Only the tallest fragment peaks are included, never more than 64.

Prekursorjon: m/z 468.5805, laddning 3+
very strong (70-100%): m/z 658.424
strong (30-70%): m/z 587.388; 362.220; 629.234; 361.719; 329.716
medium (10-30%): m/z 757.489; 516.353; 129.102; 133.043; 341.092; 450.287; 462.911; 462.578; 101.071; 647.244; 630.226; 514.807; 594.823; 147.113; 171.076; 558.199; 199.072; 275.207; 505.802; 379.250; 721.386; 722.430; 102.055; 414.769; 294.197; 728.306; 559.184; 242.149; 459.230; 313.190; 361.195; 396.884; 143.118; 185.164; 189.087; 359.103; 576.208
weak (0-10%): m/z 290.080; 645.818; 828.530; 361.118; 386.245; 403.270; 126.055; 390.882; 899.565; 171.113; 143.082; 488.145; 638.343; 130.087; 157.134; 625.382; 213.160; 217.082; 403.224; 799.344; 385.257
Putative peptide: QSC[+57.0215]EAAVAAIQKK
Match probability: 99%
Chemical formula: C58H102N18O20S
Calculated monoisotopic mass: 1402.7238 Da
Explained intensity: 72%
Cleavages seen: 12 of 12
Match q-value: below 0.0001
Precursor neutral mass: 1402.720 Da
Annotated peaks: 147.113: y1 | 275.207: y2 | 403.270: y3 | 516.353: y4 | 587.388: y5 | 294.197: y5 2+ | 658.424: y6 | 329.716: y6 2+ | 757.489: y7 | 379.250: y7 2+ | 828.530: y8 | 414.769: y8 2+ | 899.565: y9 | 450.287: y9 2+ | 514.807: y10 2+ | 594.823: y11 2+ | 396.884: y11 3+ | 638.343: y12 2+ | 576.208: b5 | 647.244: b6 | 129.102: y1-H2O | 130.087: y1-NH3 | 385.257: y3-H2O | 505.802: y10-H2O 2+ | 199.072: b2-NH3 | 359.103: b3-NH3 | 488.145: b4-NH3 | 558.199: b5-H2O | 559.184: b5-NH3 | 629.234: b6-H2O | 728.306: b7-H2O | 799.344: b8-H2O | 101.071: a1 | 462.578: precursor-H2O 3+ | 462.911: precursor-NH3 3+ | 143.082: internal AA | 143.118: internal AV-CO | 171.113: internal AV | 242.149: internal IQ | 290.080: internal C[+57.0215]E | 361.118: internal C[+57.0215]EA | 102.055: imm E | 133.043: imm C(cam)

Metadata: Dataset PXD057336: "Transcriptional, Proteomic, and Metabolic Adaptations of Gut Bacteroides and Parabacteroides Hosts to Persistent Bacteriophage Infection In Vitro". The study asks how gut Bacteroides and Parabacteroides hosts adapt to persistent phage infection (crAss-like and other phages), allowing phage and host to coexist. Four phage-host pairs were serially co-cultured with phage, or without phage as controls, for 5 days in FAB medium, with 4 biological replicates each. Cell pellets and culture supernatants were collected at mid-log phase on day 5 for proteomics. Protease: trypsin. MS/MS on Orbitrap Exploris 480, fragmentation by HCD.